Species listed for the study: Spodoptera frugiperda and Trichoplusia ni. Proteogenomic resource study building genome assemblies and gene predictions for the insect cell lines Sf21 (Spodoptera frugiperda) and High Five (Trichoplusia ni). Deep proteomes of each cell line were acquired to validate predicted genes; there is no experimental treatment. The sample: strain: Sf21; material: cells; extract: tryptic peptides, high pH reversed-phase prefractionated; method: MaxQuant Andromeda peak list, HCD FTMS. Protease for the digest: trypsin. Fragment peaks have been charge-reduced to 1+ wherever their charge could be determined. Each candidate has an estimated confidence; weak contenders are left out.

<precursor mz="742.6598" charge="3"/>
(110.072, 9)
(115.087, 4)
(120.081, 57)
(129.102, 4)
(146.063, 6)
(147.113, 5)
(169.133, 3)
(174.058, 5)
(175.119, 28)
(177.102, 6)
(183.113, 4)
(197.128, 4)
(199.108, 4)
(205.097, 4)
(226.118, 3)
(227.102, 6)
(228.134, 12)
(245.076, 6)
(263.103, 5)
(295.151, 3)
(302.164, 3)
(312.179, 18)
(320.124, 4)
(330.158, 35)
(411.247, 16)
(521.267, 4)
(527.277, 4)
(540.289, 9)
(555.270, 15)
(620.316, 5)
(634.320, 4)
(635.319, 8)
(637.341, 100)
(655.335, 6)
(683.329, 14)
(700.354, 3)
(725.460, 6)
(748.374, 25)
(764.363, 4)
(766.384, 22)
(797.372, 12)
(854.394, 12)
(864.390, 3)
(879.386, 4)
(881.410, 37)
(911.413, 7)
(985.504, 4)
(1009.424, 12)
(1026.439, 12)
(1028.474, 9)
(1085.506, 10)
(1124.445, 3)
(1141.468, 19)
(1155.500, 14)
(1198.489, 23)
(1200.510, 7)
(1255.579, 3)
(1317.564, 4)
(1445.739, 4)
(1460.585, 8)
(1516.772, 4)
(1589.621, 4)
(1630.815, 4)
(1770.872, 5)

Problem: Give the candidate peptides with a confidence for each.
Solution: [+42.0106]-MRPQQNGGDDGFDEPEVHR, 99%

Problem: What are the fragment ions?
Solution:
110.072 → imm H
120.081 → imm F
146.063 → a1
174.058 → b1
175.119 → y1
177.102 → int(GF-CO)
199.108 → int(EP-CO)
205.097 → int(GF)
226.118 → int(PQ)
227.102 → int(EP)
245.076 → int(DE)
263.103 → int(FD)
295.151 → y2-NH3
302.164 → a2
312.179 → y2
320.124 → int(DGF)
330.158 → b2
411.247 → y3
527.277 → a4
540.289 → y4
555.270 → b4
620.316 → y5-NH3
637.341 → y5
655.335 → a5
683.329 → b5
748.374 → y6-H2O
766.384 → y6
797.372 → b6
854.394 → b7
864.390 → y7-NH3
881.410 → y7
911.413 → b8
1009.424 → b9-NH3
1026.439 → b9
1028.474 → y8
1085.506 → y9
1124.445 → b10-NH3
1141.468 → b10
1198.489 → b11
1460.585 → b13
1589.621 → b14

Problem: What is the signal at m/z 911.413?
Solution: m/z: 911.413 | Ion: b8 | Description: the first 8 residues (MRPQQNGG), charge 1+

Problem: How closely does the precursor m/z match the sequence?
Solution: Theoretical m/z 742.6591; mass error +0.9 ppm.

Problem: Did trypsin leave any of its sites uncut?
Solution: The peptide contains none.